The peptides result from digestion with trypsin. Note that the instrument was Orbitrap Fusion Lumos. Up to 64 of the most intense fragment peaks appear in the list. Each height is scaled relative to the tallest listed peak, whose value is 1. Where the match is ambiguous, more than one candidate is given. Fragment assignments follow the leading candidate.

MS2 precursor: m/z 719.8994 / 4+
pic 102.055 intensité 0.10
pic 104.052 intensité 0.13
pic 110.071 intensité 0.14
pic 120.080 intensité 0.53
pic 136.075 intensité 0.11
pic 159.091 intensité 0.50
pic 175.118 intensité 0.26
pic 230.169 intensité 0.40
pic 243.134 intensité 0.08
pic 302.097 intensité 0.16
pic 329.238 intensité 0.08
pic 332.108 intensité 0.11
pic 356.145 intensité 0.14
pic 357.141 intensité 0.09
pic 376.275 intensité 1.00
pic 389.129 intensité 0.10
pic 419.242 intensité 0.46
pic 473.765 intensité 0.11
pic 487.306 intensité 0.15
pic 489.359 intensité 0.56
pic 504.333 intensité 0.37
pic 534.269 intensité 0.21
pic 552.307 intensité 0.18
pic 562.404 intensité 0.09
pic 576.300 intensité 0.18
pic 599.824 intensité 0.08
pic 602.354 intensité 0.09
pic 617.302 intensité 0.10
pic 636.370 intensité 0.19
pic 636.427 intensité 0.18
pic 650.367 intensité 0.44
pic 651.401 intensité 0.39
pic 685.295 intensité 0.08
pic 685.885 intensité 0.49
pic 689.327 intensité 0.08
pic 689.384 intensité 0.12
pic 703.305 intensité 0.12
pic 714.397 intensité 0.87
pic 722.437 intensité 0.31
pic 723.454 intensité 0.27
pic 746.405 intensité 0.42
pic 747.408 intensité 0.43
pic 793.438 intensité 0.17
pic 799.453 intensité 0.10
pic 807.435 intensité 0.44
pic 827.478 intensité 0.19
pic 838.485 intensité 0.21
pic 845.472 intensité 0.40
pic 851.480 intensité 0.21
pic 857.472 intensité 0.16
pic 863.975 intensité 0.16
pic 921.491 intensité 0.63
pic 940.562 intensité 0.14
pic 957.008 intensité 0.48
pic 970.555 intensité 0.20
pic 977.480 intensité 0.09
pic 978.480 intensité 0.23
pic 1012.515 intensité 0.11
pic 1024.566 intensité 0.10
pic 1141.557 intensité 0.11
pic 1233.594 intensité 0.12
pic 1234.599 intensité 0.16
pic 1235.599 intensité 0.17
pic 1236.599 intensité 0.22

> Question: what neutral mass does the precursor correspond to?
That works out to 2875.568 Da: (m/z − 1.00728) × 4.

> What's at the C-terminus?
Lysine, symbol K.

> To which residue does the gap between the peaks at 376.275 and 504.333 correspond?
Between the peaks lies a gap of 128.058, matching glutamine (Q), for which the residue mass is 128.059.

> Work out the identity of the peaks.
376.275 (y1 +K[+229.1629]), 504.333 (y2 +Q), 651.401 (y3 +F), 722.437 (y4 +A), 851.480 (y5 +E), 689.327 (b5), 552.307 (b7²⁺ +K[+229.1629]G), 650.367 (b9²⁺ +PV), 685.885 (b10²⁺ +A), 714.397 (b11²⁺ +G), 807.435 (b12²⁺ +W), 863.975 (b13²⁺ +L), 921.491 (b14²⁺ +N[+0.9840]), 957.008 (b15²⁺ +A), 487.306 (y2-NH3), 243.134 (int LE), 332.108 (int TDD), 102.055 (immonium E), 120.080 (immonium F), 159.091 (immonium W), 230.169 (cleaved tag)

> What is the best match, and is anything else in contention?
[+229.1629]-GATDDK[+229.1629]GPVAGWLN[+0.9840]ALEAFQK[+229.1629]
How sure: 98%